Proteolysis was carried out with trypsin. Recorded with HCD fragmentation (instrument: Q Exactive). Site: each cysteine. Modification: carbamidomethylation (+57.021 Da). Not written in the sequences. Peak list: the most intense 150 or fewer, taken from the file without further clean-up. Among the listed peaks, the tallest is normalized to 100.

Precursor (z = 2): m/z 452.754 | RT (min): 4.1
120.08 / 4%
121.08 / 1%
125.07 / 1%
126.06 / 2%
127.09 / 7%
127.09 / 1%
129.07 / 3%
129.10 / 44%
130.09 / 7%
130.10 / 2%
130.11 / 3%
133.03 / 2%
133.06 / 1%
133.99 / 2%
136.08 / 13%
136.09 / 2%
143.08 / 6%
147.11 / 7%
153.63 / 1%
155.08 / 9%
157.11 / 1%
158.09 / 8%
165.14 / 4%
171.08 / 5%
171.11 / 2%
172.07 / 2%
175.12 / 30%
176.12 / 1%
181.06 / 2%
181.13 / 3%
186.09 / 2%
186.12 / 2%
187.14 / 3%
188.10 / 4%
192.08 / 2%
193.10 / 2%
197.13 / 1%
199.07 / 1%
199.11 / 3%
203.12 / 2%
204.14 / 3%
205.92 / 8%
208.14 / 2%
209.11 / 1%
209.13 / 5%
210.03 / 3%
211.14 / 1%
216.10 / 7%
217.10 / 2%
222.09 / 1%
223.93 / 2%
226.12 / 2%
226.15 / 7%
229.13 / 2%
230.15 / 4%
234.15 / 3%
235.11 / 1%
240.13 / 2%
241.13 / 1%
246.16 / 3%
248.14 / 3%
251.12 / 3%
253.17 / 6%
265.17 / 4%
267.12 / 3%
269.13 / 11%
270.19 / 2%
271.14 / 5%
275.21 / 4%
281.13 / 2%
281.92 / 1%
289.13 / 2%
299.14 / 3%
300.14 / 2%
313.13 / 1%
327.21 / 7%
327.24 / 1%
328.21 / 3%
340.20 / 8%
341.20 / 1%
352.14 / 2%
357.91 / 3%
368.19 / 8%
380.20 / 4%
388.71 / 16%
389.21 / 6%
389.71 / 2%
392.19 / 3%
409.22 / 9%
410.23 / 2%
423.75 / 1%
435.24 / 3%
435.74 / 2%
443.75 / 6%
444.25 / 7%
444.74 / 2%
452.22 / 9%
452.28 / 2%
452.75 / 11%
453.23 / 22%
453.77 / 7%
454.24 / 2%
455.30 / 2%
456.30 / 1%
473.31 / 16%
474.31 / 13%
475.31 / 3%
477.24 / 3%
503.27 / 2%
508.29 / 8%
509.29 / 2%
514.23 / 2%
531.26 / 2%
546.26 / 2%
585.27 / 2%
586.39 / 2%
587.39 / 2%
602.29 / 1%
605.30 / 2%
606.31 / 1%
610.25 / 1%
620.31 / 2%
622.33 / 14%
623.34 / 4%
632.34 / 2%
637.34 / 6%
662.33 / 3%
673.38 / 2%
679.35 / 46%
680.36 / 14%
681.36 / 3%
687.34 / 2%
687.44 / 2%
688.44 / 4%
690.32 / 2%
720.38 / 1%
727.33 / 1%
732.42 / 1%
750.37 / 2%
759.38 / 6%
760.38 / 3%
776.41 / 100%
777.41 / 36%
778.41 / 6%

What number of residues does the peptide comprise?
The peptide is 8 residues long.

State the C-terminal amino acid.
R, that is, arginine.

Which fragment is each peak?
175.12: y1 +R, 246.16: y2 +A, 409.22: y3 +Y, 508.29: y4 +V, 622.33: y5 +N, 679.35: y6 +G, 776.41: y7 +P, 388.71: y7^2+, 226.15: b2 +KP, 157.11: y1-H2O, 158.09: y1-NH3, 229.13: y2-NH3, 392.19: y3-NH3, 605.30: y5-NH3, 662.33: y6-NH3, 759.38: y7-NH3, 208.14: b2-H2O, 209.13: b2-NH3, 265.17: b3-H2O, 380.20: b4-NH3, 240.13: b5-NH3^2+, 443.75: precursor-H2O^2+, 444.25: precursor-NH3^2+, 452.75: precursor^2+, 127.09: PG-CO internal, 155.08: PG internal, 172.07: GN internal, 235.11: YA internal, 269.13: PGN internal, 271.14: GNV internal, 368.19: PGNV internal, 531.26: PGNVY internal, 602.29: PGNVYA internal, 136.08: Imm-Y, 176.12: y1 isotope, 389.21: y7^2+ isotope, 389.71: y7^2+ 2nd isotope, 410.23: y3 isotope, 444.74: precursor-NH3^2+ isotope, 509.29: y4 isotope, 606.31: y5-NH3 isotope, 623.34: y5 isotope, 680.36: y6 isotope, 681.36: y6 2nd isotope, 760.38: y7-NH3 isotope, 777.41: y7 isotope, 778.41: y7 2nd isotope

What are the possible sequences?
KPGNVYAR
Chance of being right: 0.99

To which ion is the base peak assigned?
m/z 776.41 corresponds to y7, i.e. the last 7 residues (PGNVYAR), charge 1+.